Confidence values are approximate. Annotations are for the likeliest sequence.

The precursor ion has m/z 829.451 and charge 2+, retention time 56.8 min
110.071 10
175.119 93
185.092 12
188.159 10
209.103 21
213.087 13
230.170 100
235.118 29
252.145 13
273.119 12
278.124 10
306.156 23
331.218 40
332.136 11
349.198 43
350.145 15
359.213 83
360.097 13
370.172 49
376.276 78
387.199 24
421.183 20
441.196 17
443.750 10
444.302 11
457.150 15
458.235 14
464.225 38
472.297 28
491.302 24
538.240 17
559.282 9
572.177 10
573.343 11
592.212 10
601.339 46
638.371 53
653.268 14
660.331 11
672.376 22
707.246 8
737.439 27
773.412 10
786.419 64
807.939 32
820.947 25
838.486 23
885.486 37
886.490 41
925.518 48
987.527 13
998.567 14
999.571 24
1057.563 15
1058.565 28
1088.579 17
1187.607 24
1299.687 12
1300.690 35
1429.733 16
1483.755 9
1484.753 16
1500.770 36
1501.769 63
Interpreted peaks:
* 175.119 = y1
* 387.199 = y3
* 458.235 = y4
* 559.282 = y5
* 660.331 = y6
* 773.412 = y7
* 1057.563 = y10
* 1299.687 = y12
* 359.213 = b1
* 472.297 = b2
* 601.339 = b3
* 672.376 = b4
* 786.419 = b5
* 885.486 = b6
* 998.567 = b7
* 273.119 = y2-NH3
* 370.172 = y3-NH3
* 331.218 = a1
* 444.302 = a2
* 573.343 = a3
* 230.170 = intact tag
* 886.490 = b6 iso1
Possible peptides:
- (tmt)-ELEANVLTTAPDR	0.99
PTMs: a TMT 6/10/11-plex tag on the N-terminus
Elemental formula: C68[13C]4H121N18[15N]O25
Calculated mass: 1656.8886 Da
Backbone bonds with an ion: 11 of 12
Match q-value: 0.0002
Source protein: Structural maintenance of chromosomes protein 4 (Smc4, Q8CG47)
Position in protein: 839-851
Neutral mass: 1656.887 Da

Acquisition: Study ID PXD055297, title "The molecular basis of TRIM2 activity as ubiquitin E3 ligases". Organisms in this study: Homo sapiens and Mus musculus. Sample conditions: method: TMT isobaric labelling, high pH reversed-phase fractionation, nanoLC-MS/MS DDA; fraction: fraction 7. Proteins were proteolysed with trypsin. Fragmentation was done with HCD.